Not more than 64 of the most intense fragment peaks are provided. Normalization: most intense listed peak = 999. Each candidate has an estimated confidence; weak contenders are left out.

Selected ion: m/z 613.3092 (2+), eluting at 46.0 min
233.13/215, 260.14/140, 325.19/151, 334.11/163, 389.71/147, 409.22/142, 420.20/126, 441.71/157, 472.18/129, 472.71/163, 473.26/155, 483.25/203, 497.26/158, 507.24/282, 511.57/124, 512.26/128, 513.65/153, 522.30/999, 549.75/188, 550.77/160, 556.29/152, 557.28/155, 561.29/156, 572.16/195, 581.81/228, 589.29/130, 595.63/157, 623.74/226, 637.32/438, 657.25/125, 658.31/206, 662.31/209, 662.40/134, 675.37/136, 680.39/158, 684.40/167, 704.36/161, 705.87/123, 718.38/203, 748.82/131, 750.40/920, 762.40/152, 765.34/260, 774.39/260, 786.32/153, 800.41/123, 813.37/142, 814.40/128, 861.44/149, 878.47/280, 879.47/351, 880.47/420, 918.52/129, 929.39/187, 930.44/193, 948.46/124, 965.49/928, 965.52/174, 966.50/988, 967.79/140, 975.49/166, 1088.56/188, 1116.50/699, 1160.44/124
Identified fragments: y3+ at 409.22, y4+ at 522.30, y5+ at 637.32, y6+ at 750.40, y7+ at 878.47, y8+ at 965.49, y8++ at 483.25, b5+ at 589.29, y7-NH3+ at 861.44, y8-NH3+ at 948.46, a2+ at 233.13, y8+ 13C at 966.50
Hits:
  M[Oxidation]LSQLDLFSR (prob. 99%)
PTMs: oxidation on M1; Calculated monoisotopic mass: 1224.6173 Da; Matched intensity: 37%; Backbone bonds with an ion: 6 of 9; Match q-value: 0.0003; Residues the ladder does not order: M1-L2, F8-R10

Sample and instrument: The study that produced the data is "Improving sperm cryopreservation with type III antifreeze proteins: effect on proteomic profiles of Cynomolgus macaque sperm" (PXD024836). The sample: organism: Macaca fascicularis; material: sperm. Protein cleavage by trypsin. Spectra from timsTOF Pro.